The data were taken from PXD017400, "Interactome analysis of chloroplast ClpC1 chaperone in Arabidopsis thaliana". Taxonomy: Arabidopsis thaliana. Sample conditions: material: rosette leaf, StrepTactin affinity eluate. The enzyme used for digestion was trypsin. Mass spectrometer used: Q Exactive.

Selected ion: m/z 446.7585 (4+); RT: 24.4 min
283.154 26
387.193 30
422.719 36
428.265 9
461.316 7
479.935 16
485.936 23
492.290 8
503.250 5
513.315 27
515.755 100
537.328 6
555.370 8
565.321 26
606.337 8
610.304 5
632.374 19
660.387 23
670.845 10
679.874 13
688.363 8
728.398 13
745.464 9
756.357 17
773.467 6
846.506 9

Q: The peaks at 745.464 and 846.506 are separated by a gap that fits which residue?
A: Observed 101.042, residue mass 101.048, matched to threonine (T).

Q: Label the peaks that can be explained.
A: 461.316 = y4, 485.936 = y13 3+, 492.290 = y9 2+, 606.337 = y11 2+, 632.374 = y6, 679.874 = y12 2+, 688.363 = b6, 728.398 = y13 2+, 745.464 = y7, 846.506 = y8

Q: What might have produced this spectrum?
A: SLKPFDLHTIGNSVKK
Confidence: 0.99